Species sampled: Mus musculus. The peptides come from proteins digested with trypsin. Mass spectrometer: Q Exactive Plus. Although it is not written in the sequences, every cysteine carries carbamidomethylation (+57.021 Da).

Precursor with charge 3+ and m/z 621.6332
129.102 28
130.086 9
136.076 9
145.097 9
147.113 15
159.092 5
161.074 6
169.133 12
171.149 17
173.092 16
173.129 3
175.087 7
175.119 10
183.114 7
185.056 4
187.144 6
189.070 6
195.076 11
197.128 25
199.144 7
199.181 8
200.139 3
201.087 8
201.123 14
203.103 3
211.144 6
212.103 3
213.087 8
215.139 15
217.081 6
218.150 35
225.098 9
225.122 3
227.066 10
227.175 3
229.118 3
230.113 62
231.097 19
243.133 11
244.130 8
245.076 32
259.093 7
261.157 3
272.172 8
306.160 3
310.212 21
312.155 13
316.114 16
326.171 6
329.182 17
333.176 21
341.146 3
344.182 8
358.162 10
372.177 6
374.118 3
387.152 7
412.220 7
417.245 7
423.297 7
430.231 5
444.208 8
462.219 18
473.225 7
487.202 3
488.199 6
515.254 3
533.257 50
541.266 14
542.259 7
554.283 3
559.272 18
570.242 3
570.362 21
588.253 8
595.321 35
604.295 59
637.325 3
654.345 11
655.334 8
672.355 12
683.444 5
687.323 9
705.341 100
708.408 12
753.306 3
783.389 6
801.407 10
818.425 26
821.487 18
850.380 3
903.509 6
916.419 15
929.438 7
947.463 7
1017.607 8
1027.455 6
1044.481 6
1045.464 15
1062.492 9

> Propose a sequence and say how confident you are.
TQVTELEDELTAAEDAK - 99%

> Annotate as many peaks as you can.
y1 +K (147.113) | y2 +A (218.150) | y3 +D (333.176) | y4 +E (462.219) | y5 +A (533.257) | y6 +A (604.295) | y7 +T (705.341) | y8 +L (818.425) | y9 +E (947.463) | y10 +D (1062.492) | b2 +TQ (230.113) | b3 +V (329.182) | b4 +T (430.231) | b5 +E (559.272) | b6 +L (672.355) | b8 +ED (916.419) | b9 +E (1045.464) | y1-H2O (129.102) | y1-NH3 (130.086) | y2-H2O (200.139) | y2-NH3 (201.123) | y4-H2O (444.208) | y10-H2O (1044.481) | b2-H2O (212.103) | b2-NH3 (213.087) | b3-NH3 (312.155) | b4-H2O (412.220) | b5-H2O (541.266) | b6-H2O (654.345) | b6-NH3 (655.334) | b7-H2O (783.389) | b9-H2O (1027.455) | int. TA-CO (145.097) | int. TA (173.092) | int. LT-CO (187.144) | int. LT-H2O (197.128) | int. AE (201.087) | int. TE-CO (203.103) | int. LT (215.139) | int. ED-CO (217.081) | int. EL-H2O (225.122) | int. ED-H2O (227.066) | int. TE (231.097) | int. EL (243.133) | int. TAA (244.130) | int. ED (245.076) | int. AED (316.114) | int. TEL-H2O (326.171) | int. TEL (344.182) | int. LED (358.162) | int. ELE (372.177) | int. EDE (374.118) | int. AAED (387.152) | int. TELE (473.225) | int. ELED (487.202)

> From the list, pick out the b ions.
b2, b3, b4, b5, b6, b8 and b9.